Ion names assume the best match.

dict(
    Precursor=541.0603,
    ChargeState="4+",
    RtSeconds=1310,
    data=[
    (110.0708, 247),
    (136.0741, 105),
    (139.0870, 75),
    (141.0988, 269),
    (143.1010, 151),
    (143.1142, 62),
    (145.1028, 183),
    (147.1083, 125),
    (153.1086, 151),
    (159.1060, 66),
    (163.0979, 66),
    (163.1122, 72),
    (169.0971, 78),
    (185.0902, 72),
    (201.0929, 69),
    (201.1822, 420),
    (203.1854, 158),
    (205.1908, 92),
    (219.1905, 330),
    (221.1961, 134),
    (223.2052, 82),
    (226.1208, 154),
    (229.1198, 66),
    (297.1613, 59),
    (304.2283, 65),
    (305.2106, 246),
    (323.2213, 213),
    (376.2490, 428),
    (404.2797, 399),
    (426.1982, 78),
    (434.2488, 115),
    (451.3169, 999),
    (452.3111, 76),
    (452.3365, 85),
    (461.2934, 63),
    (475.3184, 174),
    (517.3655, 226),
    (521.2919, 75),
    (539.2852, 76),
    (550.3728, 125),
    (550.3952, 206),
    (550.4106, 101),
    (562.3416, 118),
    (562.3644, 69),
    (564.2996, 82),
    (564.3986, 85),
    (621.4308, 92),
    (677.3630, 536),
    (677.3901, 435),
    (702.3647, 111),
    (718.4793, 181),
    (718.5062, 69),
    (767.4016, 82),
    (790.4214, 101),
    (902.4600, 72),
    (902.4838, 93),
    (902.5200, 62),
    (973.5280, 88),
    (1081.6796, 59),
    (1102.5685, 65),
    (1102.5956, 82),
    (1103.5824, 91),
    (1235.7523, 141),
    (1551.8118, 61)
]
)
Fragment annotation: 451.3169 is y1 | 550.3952 is y2 | 621.4308 is y3 | 718.4793 is y4 | 376.2490 is b1 | 475.3184 is b2 | 562.3416 is b3 | 677.3901 is b4 | 902.4838 is b6 | 973.5280 is b7 | 1102.5685 is b8 | 426.1982 is int. PQAE | 539.2852 is int. PQAEL | 305.2106 is intact tag
Peptide matches:
* (+304.21)-AVSDPQAELIDPAVK(+304.21), probability 0.99
Error: -6.0 ppm | Intensity explained: 33% | Backbone bonds with an ion: 11 of 14 | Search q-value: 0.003 | Protein match: NAD-dependent epimerase/dehydratase domain-containing protein (Ahy_A03g016165, A0A445E2F1) | Protein positions: 98-112 | Neutral mass: 2160.212 Da

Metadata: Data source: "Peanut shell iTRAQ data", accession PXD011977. The sample material stems from Arachis hypogaea. Conditions of this sample: run type: fraction series; material: shell; extract: high-pH reversed-phase peptide fraction; itraq channels: mixed treatment conditions. Digestion protease: trypsin. MS instrument: TripleTOF 5600.